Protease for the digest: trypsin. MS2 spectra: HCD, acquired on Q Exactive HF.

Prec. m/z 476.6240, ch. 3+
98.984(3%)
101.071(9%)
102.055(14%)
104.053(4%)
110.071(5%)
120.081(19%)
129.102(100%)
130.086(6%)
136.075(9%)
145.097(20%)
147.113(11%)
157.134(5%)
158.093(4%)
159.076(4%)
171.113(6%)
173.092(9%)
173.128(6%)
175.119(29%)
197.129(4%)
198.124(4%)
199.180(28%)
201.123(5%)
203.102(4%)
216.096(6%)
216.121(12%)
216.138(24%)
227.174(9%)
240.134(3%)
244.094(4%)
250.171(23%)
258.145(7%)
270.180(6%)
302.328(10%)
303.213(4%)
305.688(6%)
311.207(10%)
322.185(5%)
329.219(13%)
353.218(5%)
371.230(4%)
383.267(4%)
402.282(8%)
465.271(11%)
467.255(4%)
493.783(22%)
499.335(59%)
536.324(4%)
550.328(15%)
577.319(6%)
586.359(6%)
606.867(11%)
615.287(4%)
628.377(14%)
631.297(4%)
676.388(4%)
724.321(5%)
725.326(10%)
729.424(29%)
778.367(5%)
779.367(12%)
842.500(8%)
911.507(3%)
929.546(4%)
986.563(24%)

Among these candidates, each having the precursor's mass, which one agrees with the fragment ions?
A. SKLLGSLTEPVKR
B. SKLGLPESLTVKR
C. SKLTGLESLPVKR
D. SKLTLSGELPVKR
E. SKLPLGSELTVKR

Answer: A (SKLLGSLTEPVKR).

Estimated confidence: 99%
Peak assignments: 499.34: y4; 729.42: y6; 175.12: y1; 199.18: int. LL-28; 216.14: b2; 986.56: y9; 250.17: y4^2; 493.78: y9^2; 550.33: y10^2; 102.06: imm. E; 628.38: y5; 329.22: b3; 606.87: y11^2; 465.27: b9^2; 311.21: b3-18; 227.17: int. LL; 842.50: y7; 402.28: y3; 258.15: int. LGS; 586.36: b6; 305.69: y5-18^2; 173.13: int. SL-28; 171.11: int. LG; 201.12: int. SL; 198.12: b2-18; 303.21: y2; 197.13: int. PV; 371.23: int. LLGS; 158.09: y1-17; 240.13: int. LGS-18; 911.51: b9-18